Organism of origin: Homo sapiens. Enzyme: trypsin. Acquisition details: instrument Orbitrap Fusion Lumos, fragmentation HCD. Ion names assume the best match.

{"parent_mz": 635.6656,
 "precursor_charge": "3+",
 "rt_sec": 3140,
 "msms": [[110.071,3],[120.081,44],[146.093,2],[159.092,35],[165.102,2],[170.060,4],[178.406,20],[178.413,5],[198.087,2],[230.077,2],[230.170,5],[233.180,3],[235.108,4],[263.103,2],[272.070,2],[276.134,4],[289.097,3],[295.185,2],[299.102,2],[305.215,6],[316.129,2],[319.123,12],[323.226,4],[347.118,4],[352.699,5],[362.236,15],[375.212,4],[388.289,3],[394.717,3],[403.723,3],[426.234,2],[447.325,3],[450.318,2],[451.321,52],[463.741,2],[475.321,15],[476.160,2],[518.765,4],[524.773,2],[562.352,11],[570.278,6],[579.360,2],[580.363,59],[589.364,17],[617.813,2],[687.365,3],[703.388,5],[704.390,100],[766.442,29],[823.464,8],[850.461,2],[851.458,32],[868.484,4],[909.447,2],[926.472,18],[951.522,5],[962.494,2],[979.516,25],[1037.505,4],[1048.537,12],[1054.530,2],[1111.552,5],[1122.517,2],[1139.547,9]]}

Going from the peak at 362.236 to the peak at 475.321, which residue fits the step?
Taking the difference yields 113.085, in agreement with leucine or isoleucine (L/I), residue mass 113.084.

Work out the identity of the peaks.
{"120.081": "imm(F)", "159.092": "imm(W)", "230.077": "int. ND", "235.108": "int. DF-CO", "263.103": "int. DF", "276.134": "int. FQ", "289.097": "int. QC[Carbamidomethyl]", "305.215": "whole tag", "316.129": "int. WE", "319.123": "int. C[Carbamidomethyl]W-CO", "347.118": "int. C[Carbamidomethyl]W", "362.236": "b1", "375.212": "y3-NH3^2", "447.325": "a2", "451.321": "y1", "463.741": "y4^2", "475.321": "b2", "476.160": "int. C[Carbamidomethyl]WE", "518.765": "y5-H2O^2", "562.352": "y2-H2O", "580.363": "y2", "589.364": "b3", "687.365": "b4-NH3", "704.390": "b4", "766.442": "y3", "823.464": "a5", "851.458": "b5", "909.447": "y4-NH3", "926.472": "y4", "951.522": "a6", "962.494": "b6-NH3", "979.516": "b6", "1037.505": "y5-NH3", "1054.530": "y5", "1111.552": "a7", "1122.517": "b7-NH3", "1139.547": "b7"}

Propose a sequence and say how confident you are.
1. [TMTpro]-GLNDFQC[Carbamidomethyl]WEK[TMTpro] [99%]

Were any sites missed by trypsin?
No.